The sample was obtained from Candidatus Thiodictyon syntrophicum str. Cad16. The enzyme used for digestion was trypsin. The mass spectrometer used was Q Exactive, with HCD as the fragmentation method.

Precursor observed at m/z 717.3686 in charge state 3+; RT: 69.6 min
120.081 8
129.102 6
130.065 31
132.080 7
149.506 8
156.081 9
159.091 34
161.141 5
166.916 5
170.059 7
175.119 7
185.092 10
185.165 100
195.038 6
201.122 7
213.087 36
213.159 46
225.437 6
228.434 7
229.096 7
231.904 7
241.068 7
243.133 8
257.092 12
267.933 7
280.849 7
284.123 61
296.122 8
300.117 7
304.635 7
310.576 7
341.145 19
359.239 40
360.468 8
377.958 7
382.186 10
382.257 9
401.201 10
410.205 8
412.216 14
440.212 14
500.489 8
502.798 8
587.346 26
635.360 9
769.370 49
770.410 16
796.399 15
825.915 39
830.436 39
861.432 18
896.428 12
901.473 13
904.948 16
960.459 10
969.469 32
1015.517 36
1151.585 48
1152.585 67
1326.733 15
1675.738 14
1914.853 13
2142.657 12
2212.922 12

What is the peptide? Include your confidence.
VLESAIANAEHNAGADIDALR
Certainty: secure

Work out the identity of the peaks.
y1 +R 175.119, y3 +AL 359.239, y5 +ID 587.346, y8 +GAD 830.436, y9 +A 901.473, y10 +N 1015.517, y11 +H 1152.585, y15++ 769.370, y16++ +I 825.915, y17++ +A 861.432, y18++ +S 904.948, y19++ +E 969.469, b2 +VL 213.159, b18++ 896.428, y19-H2O++ 960.459, a2 185.165, int. LE 243.133, int. LESA 401.201

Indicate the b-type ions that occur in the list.
b2 and b18.

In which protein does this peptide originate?
Large ribosomal subunit protein uL22 (rplV, A0A2K8UDM2), residues 50 to 70.